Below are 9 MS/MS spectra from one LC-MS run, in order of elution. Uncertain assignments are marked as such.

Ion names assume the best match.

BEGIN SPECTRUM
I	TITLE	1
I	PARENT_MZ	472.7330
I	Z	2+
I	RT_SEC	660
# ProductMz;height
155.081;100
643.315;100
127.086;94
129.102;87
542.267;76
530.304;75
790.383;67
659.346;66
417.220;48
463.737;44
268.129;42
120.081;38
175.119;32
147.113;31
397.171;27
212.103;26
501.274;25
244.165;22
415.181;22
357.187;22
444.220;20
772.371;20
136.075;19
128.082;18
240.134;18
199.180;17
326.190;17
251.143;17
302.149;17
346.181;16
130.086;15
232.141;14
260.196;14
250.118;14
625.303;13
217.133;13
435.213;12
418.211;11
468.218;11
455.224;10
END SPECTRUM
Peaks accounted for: 120.08 -> immonium F; 127.09 -> a2; 129.10 -> y1-H2O; 130.09 -> y1-NH3; 147.11 -> y1; 155.08 -> b2; 302.15 -> b3; 357.19 -> y3; 435.21 -> y8-H2O²⁺; 444.22 -> y8²⁺; 468.22 -> y4-NH3; 542.27 -> y5; 625.30 -> y6-H2O; 643.32 -> y6; 772.37 -> y7-H2O; 790.38 -> y7
Leading candidate: GPFTGQGH(+15.99)K
Match confidence: moderate, 75%

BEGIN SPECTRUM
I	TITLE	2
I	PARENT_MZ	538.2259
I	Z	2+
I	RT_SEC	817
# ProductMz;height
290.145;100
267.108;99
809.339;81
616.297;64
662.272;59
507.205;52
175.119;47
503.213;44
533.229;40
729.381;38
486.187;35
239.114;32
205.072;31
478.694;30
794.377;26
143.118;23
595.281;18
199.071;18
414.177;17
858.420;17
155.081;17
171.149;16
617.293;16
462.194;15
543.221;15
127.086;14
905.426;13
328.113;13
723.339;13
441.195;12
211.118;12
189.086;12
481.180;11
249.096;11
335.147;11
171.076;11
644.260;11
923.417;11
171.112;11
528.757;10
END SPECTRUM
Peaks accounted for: 175.12 -> y1; 239.11 -> a2; 249.10 -> b2-H2O; 267.11 -> b2; 290.15 -> y2; 414.18 -> b3; 462.19 -> y4; 533.23 -> y5; 543.22 -> b4; 644.26 -> y6-H2O; 662.27 -> y6; 809.34 -> y7
Leading candidate: (+27.99)-THFEAGDDR
Match confidence: moderate, 80%
Competing matches: T(+27.99)HFEAGDDR - very weak, 5%
The doubt is over which residue is modified.

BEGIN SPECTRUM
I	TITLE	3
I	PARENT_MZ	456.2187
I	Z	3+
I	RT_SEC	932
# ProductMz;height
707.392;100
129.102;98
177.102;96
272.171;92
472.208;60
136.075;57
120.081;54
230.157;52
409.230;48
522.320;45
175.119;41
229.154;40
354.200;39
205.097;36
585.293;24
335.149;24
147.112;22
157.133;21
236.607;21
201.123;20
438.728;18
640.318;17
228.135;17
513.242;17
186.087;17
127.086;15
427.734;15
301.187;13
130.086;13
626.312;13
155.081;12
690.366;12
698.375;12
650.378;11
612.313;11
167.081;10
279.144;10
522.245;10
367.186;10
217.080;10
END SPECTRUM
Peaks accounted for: 129.10 -> y1-H2O; 130.09 -> y1-NH3; 147.11 -> y1; 217.08 -> b2; 438.73 -> y9-H2O²⁺; 472.21 -> b5
Leading candidate: ESPASSSLTASNSK as its M+1 isotope
Match confidence: very weak, 20%
Competing matches: ESPASSSLTASN(+0.98)SK - very weak, 15%
Deamidation and a 13C precursor both add about 1 Da.

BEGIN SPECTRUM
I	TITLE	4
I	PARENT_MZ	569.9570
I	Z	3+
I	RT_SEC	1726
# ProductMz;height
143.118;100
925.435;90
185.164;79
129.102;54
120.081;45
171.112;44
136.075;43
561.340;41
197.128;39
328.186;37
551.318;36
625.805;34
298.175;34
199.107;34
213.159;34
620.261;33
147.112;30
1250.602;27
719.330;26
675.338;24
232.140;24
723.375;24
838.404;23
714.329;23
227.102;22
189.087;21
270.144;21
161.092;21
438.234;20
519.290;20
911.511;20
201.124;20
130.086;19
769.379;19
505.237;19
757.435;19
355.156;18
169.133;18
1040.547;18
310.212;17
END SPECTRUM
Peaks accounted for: 120.08 -> immonium F; 129.10 -> y1-H2O; 130.09 -> y1-NH3; 136.08 -> immonium Y; 143.12 -> a2; 147.11 -> y1; 171.11 -> b2; 561.34 -> y5; 625.81 -> y11²⁺; 675.34 -> y12²⁺; 769.38 -> y14²⁺; 1250.60 -> y11
Leading candidate: AVSTVYN(-17.03)GEDKPGFLK
Match confidence: very weak, 35%

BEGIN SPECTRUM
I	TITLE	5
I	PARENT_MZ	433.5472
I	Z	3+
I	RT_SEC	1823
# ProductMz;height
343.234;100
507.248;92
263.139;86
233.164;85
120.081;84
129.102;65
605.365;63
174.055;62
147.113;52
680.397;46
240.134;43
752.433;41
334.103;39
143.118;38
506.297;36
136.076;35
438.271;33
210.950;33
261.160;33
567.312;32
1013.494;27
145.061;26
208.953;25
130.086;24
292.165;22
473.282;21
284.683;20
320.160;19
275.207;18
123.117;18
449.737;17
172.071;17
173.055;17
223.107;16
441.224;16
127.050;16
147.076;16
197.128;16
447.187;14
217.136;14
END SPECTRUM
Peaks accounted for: 129.10 -> y1-H2O; 130.09 -> y1-NH3; 136.08 -> immonium Y; 145.06 -> a2; 147.11 -> y1; 173.06 -> b2; 275.21 -> y2; 438.27 -> y3; 441.22 -> y6-NH3²⁺; 447.19 -> internal-IDW(+31.99); 449.74 -> y6²⁺; 507.25 -> y7²⁺; 567.31 -> y4; 680.40 -> y5; 1013.49 -> y7
Leading candidate: DGIDW(+31.99)LEYKK
Match confidence: strong, 90%
Mods: dioxidation on W5
Calculated mass: 1297.6190 Da

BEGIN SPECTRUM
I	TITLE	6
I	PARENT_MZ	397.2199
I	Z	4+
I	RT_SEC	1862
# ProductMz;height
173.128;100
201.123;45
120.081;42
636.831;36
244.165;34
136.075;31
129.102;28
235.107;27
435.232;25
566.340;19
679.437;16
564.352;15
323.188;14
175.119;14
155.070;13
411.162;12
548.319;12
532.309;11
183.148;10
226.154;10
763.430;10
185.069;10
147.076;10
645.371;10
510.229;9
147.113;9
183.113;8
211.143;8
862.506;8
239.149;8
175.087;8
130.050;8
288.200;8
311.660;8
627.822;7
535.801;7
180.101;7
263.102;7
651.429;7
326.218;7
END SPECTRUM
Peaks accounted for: 129.10 -> y1-H2O; 136.08 -> immonium Y; 147.11 -> y1; 173.13 -> a2; 183.11 -> b2-H2O; 201.12 -> b2; 226.15 -> y2-H2O; 244.17 -> y2; 411.16 -> internal-SDAH; 535.80 -> y9²⁺; 627.82 -> y11-H2O²⁺; 636.83 -> y11²⁺; 763.43 -> y6; 862.51 -> y7
Leading candidate: LSLSDAHVLS(+27.99)YKPK
Match confidence: moderate, 75%
Competing matches: LSLSDAHVLSYK(+27.99)PK - very weak, 10%
The doubt is over which residue is modified.

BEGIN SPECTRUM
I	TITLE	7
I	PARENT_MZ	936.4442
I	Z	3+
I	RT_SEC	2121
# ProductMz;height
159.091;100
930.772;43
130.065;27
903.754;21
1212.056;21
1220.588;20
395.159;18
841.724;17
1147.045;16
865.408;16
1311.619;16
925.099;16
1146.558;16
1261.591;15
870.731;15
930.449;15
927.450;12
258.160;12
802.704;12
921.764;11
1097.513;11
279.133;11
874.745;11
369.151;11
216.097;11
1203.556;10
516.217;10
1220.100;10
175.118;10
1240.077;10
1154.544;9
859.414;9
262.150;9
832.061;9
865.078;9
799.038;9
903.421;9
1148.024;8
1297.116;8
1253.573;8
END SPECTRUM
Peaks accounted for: no assignments
Leading candidate: not identified

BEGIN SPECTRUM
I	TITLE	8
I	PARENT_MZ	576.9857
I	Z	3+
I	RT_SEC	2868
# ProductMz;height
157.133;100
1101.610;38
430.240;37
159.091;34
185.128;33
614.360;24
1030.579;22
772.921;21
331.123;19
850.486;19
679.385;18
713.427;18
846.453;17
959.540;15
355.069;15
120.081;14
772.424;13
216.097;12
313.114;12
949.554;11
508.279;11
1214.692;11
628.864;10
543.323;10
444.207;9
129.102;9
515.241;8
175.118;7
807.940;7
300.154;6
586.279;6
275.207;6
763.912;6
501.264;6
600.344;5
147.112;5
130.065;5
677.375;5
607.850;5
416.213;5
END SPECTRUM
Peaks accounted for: 129.10 -> y1-H2O; 147.11 -> y1; 157.13 -> a2; 185.13 -> b2; 216.10 -> internal-SQ; 275.21 -> y2; 300.15 -> b3; 313.11 -> internal-DSQ-H2O; 331.12 -> internal-DSQ; 444.21 -> internal-LDSQ; 515.24 -> b5; 607.85 -> y11²⁺; 846.45 -> y7; 959.54 -> y8; 1030.58 -> y9; 1101.61 -> y10; 1214.69 -> y11
Leading candidate: ALDSQIAALS(+27.99)EDIVKK
Match confidence: strong, 85%
Mods: formylation on S10
Calculated mass: 1727.9305 Da

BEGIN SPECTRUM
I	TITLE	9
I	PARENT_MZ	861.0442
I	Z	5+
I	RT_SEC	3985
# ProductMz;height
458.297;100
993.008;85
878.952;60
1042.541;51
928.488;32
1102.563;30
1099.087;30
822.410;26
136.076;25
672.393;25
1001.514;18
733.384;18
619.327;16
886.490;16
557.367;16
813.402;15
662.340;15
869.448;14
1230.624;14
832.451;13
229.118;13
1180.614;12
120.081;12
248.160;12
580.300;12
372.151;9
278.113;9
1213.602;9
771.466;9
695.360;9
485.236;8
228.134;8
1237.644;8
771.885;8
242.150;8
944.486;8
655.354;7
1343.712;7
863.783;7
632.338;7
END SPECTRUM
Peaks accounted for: 120.08 -> immonium F; 136.08 -> immonium Y; 228.13 -> internal-NI; 229.12 -> internal-VE; 242.15 -> internal-QL; 248.16 -> y2; 278.11 -> internal-YN; 372.15 -> internal-NEQ; 458.30 -> y4; 485.24 -> internal-INEQ; 557.37 -> y5; 619.33 -> b17³⁺; 655.35 -> b6; 662.34 -> b18³⁺; 672.39 -> y6; 695.36 -> b19³⁺; 771.47 -> y7; 771.89 -> b14²⁺; 813.40 -> b15-H2O²⁺; 822.41 -> b15²⁺; 869.45 -> b8; 878.95 -> b16²⁺; 886.49 -> y8; 928.49 -> b17²⁺; 993.01 -> b18²⁺; 1001.51 -> y9; 1042.54 -> b19²⁺; 1099.09 -> b20²⁺; 1102.56 -> y10; 1180.61 -> b21²⁺; 1213.60 -> y11-NH3; 1230.62 -> y11; 1237.64 -> b22²⁺; 1343.71 -> y12
Leading candidate: RAQEAVVN(+0.98)GRPFSETLVEVLYNINEQLQTDDVDVPLTK
Match confidence: very strong, 98%
Mods: deamidation on N8
Calculated mass: 4300.1863 Da

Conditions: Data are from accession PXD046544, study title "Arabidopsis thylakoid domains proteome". The sample was prepared from Arabidopsis thaliana. The study maps the protein composition of thylakoid membrane domains (grana, grana margins or connecting domain, curvature, stroma lamellae) in Arabidopsis. Thylakoids were fractionated by digitonin solubilisation and differential centrifugation, and fractions were analysed by shotgun proteomics. The two runs here are a grana and a stroma lamellae fraction. Thylakoids from rosettes solubilised with digitonin, fractions pelleted by differential centrifugation; short SDS-PAGE, in-gel trypsin digestion; C18 nanoLC 60 min gradient, Q Exactive HF data-dependent MS/MS, iRT peptides spiked. The sample: strain: Col-0; genotype: wild type; material: thylakoid stroma lamellae fraction. The proteins were cleaved with trypsin. Fragmentation technique: HCD.